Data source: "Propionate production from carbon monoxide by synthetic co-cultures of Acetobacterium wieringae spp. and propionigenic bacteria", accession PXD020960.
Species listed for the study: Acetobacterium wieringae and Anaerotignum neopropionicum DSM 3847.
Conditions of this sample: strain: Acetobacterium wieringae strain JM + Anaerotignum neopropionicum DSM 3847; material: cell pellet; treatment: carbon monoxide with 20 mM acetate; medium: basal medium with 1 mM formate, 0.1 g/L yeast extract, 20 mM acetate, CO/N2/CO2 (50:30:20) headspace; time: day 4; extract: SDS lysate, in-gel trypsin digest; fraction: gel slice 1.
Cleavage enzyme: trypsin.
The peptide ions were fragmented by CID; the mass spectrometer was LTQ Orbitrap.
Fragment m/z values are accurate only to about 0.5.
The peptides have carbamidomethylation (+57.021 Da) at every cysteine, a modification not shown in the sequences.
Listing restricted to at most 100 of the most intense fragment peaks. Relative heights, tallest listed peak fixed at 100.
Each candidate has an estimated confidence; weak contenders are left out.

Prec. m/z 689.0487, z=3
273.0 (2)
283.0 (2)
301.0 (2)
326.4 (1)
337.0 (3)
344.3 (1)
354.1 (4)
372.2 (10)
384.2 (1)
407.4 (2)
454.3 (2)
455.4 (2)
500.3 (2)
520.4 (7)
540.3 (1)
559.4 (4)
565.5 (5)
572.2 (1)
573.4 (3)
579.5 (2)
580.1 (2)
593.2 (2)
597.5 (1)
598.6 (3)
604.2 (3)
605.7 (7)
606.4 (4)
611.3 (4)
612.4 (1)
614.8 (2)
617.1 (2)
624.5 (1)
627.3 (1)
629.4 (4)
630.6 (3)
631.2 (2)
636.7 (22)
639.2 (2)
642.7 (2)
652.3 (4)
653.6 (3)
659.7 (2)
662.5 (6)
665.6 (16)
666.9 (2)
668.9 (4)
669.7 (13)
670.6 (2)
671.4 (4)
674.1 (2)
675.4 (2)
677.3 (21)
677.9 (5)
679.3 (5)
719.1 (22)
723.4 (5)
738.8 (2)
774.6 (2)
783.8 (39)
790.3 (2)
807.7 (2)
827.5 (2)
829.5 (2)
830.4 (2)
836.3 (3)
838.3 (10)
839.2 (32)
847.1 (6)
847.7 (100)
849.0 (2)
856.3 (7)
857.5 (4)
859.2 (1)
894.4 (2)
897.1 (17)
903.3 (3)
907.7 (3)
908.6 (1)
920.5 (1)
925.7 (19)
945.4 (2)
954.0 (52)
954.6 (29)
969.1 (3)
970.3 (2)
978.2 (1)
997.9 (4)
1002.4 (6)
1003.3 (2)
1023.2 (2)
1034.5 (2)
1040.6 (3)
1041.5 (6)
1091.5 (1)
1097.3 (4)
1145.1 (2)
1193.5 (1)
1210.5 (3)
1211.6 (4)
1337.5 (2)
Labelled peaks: 273.0 is b4; 354.1 is b5-H2O; 372.2 is b5; 611.3 is b7-H2O; 612.4 is b7-H2O M+1; 629.4 is b7; 636.7 is y19+++; 652.3 is y6; 665.6 is y20+++; 669.7 is y13++; 719.1 is y14++; 723.4 is y7; 783.8 is y15++; 838.3 is y16-H2O++; 847.7 is y16++; 897.1 is y17++; 907.7 is y9; 908.6 is y9 M+1; 925.7 is y18++; 954.0 is y19++
Best candidate: ASGGVQEVMDLAAIAHLAAIK, very likely
PTMs: none | Molecular formula: C90H153N25O28S | Calculated monoisotopic mass: 2064.1038 Da | Precursor error: +9.9 ppm | Bond coverage: 11 of 20 | Source protein: Pyruvate:ferredoxin oxidoreductase (nifJ, A0A1F2PLS7) | Residues: 142-162 | Organism: Acetobacterium wieringae | Specificity: one end was not made by the enzyme | Stretches of unproven order: M9-A12, A13-I14, H16-K21